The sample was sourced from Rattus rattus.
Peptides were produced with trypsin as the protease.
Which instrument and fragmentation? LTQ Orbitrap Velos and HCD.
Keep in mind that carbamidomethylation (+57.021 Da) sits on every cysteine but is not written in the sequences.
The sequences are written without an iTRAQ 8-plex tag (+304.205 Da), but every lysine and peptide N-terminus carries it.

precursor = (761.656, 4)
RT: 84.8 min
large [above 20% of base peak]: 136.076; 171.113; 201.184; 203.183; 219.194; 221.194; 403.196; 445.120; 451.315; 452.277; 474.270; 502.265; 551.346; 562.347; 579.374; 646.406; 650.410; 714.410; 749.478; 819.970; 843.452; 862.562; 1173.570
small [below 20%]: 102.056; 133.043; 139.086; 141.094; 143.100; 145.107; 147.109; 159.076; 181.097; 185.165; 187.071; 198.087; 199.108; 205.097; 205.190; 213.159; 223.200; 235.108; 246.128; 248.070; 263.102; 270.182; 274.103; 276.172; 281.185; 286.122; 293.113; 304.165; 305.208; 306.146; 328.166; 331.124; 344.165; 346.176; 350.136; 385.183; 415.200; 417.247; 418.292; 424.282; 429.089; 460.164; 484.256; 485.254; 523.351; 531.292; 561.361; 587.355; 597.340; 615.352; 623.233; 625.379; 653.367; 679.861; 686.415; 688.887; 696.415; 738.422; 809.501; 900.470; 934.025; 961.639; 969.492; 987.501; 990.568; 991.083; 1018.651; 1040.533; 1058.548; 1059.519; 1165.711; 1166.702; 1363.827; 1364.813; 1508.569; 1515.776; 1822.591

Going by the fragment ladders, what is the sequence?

Taking the precursor at m/z 761.656 with its charge of 4+, we get a neutral mass of 3042.595 Da.

y ladder, read from the C-terminal end, beginning with water plus a proton (19.018):
y1 451.315: +432.297 = K(+304.21)
y2 579.374: +128.059 = Q
y3 650.410: +71.036 = A
y4 749.478: +99.068 = V
y5 862.562: +113.084 = L/I
y6 961.639: +99.077 = V
y7 1018.651: +57.012 = G
y8 1165.711: +147.060 = F
y10 1363.827: +198.116 = a gap that fits P + T (order open)
Delta (MH+ - last y): 1679.78 = a gap, not read here

The b series is read from the N-terminus and starts from a proton (1.007):
b1 452.277: +451.270 = F with the terminal +304.21
b2 551.346: +99.069 = V
b3 714.410: +163.064 = Y
b4 843.452: +129.042 = E
b5 900.470: +57.018 = G
b6 987.501: +87.031 = S
b7 1058.548: +71.047 = A
b8 1173.570: +115.022 = D

b 1173.570 plus y 1363.827 differs from the neutral mass plus two protons by 507.21 = a gap, not read here

Putting the steps together: FVYEGSAD(507.21 Da)(198.116 Da)FGVLVAQK. This is not a full sequence. I and L are not distinguished.

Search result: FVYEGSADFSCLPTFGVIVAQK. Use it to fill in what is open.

- FSC(+57.02)L: calculated 507.215, observed 507.21
- PT: calculated 198.100, observed 198.116
Total: 3042.599 Da calculated, 3042.595 Da from the precursor.

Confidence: 99%
Explained peaks: Imm-E at 102.056 | Imm-C(cam) at 133.043 | Imm-Y at 136.076 | internal SA at 159.076 | internal VA at 171.113 | internal PT-H2O at 181.097 | internal VI-CO at 185.165 | internal EG at 187.071 | internal PT at 199.108 | internal FG at 205.097 | internal VI at 213.159 | internal FS at 235.108 | internal SC at 248.070 | internal DF at 263.102 | internal GVI at 270.182 | internal EGS at 274.103 | internal YE at 293.113 | internal FGV at 304.165 | tag ion at 305.208 | internal TFG at 306.146 | internal PTF-H2O at 328.166 | internal GSAD at 331.124 | internal PTF at 346.176 | internal YEG at 350.136 | internal PTFG at 403.196 | internal FGVI at 417.247 | a1 at 424.282 | y1 at 451.315 | b1 at 452.277 | internal PTFGV at 502.265 | a2 at 523.351 | b2 at 551.346 | y2-H2O at 561.361 | y2-NH3 at 562.347 | y2 at 579.374 | internal PTFGVI at 615.352 | y9-NH3²⁺ at 625.379 | y3 at 650.410 | a3 at 686.415 | b3 at 714.410 | y4 at 749.478 | b4 at 843.452 | y5 at 862.562 | b5 at 900.470 | y6 at 961.639 | b6-H2O at 969.492 | b6 at 987.501 | y7 at 1018.651 | b7-H2O at 1040.533 | b7 at 1058.548 | y8 at 1165.711 | y8+i at 1166.702 | b8 at 1173.570 | y10 at 1363.827 | y10+i at 1364.813